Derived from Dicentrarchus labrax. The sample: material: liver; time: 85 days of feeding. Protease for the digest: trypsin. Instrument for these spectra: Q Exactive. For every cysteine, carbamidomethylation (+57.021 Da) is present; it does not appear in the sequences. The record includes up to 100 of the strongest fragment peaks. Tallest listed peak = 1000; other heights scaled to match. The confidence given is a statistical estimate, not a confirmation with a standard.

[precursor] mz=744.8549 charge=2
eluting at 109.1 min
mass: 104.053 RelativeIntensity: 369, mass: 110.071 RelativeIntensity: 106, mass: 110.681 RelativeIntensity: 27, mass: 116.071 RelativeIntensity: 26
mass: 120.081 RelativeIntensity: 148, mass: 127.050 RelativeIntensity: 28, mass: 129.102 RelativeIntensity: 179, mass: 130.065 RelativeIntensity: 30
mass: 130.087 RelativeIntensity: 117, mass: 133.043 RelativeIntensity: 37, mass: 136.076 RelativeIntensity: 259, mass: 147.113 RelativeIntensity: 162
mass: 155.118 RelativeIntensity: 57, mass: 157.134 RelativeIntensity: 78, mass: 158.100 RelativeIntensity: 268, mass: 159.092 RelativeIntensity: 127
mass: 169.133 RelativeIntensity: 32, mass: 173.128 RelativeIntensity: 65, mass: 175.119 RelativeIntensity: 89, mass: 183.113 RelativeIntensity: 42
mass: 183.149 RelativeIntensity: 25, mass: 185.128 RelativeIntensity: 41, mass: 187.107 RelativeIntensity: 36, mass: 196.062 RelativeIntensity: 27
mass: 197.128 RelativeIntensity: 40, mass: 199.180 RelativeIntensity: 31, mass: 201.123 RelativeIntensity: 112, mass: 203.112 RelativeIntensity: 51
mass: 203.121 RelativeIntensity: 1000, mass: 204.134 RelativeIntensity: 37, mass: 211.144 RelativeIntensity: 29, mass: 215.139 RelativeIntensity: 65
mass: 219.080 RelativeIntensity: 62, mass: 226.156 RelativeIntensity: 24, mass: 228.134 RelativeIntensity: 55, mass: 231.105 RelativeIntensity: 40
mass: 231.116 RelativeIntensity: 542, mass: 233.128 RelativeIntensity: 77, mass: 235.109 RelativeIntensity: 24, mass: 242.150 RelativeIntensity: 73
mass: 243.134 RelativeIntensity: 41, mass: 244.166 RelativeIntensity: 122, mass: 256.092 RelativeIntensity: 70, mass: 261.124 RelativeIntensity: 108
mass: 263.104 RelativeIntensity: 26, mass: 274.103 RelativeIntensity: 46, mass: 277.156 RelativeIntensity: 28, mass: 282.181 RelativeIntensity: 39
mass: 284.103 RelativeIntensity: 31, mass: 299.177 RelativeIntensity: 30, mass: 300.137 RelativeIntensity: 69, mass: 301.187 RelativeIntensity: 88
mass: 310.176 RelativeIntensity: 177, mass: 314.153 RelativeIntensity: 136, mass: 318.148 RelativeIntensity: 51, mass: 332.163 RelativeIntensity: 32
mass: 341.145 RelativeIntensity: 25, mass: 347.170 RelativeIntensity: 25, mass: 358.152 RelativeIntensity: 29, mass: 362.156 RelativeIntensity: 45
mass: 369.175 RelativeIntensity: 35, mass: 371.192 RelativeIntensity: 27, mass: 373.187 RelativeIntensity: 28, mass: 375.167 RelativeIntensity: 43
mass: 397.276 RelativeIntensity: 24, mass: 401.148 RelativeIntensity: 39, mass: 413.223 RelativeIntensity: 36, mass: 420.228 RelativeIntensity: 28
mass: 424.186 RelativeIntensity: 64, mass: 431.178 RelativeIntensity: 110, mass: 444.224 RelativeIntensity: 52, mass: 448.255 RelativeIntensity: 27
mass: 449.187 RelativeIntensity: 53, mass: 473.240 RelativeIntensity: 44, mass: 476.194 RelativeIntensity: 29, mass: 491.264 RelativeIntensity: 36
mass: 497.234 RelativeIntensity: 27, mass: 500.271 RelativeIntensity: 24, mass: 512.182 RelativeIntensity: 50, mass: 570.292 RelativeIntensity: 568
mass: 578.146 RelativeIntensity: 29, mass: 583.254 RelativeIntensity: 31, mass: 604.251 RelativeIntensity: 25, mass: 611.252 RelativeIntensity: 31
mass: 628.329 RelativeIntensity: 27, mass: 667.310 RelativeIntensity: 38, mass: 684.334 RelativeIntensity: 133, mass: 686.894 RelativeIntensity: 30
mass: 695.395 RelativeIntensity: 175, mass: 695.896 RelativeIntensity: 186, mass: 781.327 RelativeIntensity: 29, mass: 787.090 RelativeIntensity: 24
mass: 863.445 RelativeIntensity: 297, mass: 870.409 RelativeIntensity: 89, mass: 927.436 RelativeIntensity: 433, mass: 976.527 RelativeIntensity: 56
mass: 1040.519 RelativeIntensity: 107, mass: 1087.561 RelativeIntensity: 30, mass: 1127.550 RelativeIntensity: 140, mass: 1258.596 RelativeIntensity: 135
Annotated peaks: 147.113 y1 +K | 310.176 y2 +Y | 473.240 y3 +Y | 570.292 y4 +P | 684.334 y5 +N | 870.409 y6 +W | 927.436 y7 +G | 1040.519 y8 +I | 1127.550 y9 +S | 1258.596 y10 +M | 231.116 b2 +MV | 362.156 b3 +M | 449.187 b4 +S | 129.102 y1-H2O | 130.087 y1-NH3 | 667.310 y5-NH3 | 431.178 b4-H2O | 203.121 a2 | 173.128 internal SI-CO | 183.113 internal SI-H2O | 201.123 internal SI | 219.080 internal MS | 233.128 internal PY-CO | 261.124 internal PY | 300.137 internal VMS-H2O | 314.153 internal MSI-H2O | 318.148 internal VMS | 332.163 internal MSI | 358.152 internal GWN | 375.167 internal NPY | 424.186 internal PYY | 444.224 internal SIGW | 104.053 imm M | 136.076 imm Y | 159.092 imm W
Best hit: MVMSIGWNPYYK
Match confidence: almost certain
Other candidates: none
Modifications: none
Formula: C70H101N15O17S2
Calculated mass: 1487.6941 Da
Matched intensity: 62%
Protein: Riboflavin kinase (rfk, A0A8P4K8M4)
Taxon: Dicentrarchus labrax
Residues whose order the peaks leave open: M1-V2